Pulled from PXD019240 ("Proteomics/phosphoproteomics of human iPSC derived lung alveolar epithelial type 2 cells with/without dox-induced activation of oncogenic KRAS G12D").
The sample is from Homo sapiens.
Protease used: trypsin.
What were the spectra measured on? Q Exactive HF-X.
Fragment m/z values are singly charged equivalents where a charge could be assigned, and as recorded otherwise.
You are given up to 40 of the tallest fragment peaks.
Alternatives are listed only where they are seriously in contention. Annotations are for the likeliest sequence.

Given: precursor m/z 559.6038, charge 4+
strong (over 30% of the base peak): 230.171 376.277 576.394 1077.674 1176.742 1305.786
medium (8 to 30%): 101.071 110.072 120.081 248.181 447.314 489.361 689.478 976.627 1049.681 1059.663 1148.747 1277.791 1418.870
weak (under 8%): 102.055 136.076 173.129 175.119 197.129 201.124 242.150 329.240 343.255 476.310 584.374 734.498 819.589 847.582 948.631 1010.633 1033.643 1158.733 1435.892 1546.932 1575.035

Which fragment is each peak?
376.277 = y1 +K(tmt); 489.361 = y2 +L; 576.394 = y3 +S; 689.478 = y4 +I; 1059.663 = y7 +ELQ; 1158.733 = y8 +V; 734.498 = b2 +(tmt)-K(tmt)F; 847.582 = b3 +L; 976.627 = b4 +E; 1077.674 = b5 +T; 1176.742 = b6 +V; 1305.786 = b7 +E; 1418.870 = b8 +L; 1546.932 = b9 +Q; 819.589 = a3; 948.631 = a4; 1049.681 = a5; 1148.747 = a6; 1277.791 = a7; 173.129 = int. TV-CO; 201.124 = int. TV; 242.150 = int. LQ; 101.071 = Imm-Q; 102.055 = Imm-E; 120.081 = Imm-F; 230.171 = whole tag

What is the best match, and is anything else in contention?
(tmt)-K(tmt)FLETVELQISLK(tmt) - 0.99

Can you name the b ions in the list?
b2, b3, b4, b5, b6, b7, b8 and b9.